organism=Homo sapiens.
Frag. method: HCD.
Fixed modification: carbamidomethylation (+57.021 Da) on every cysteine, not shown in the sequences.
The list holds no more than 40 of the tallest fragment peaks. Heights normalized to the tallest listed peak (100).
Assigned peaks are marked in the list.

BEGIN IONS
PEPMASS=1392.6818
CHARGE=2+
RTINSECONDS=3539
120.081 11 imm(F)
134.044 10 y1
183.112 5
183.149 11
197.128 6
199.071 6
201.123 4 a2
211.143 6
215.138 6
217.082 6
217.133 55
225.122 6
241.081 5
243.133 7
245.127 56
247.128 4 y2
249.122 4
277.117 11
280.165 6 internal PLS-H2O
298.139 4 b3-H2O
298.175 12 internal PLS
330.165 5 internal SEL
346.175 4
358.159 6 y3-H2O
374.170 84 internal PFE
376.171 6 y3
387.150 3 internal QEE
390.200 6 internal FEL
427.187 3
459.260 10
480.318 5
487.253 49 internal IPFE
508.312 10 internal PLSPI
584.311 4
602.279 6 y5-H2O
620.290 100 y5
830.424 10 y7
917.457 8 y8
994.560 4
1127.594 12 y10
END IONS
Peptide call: EVSELQEEGMNAINLPLSPIPFELD (prob. 90%)
Modifications: none | Chemical formula: C123H194N28O43S | Precursor mass error: -3.0 ppm | Bond coverage: 7 of 24 | Species: Homo sapiens | Measured neutral mass: 2783.349 Da | Residues the ladder does not order: E1-L15, P16-L17, P19-I20, P21-F22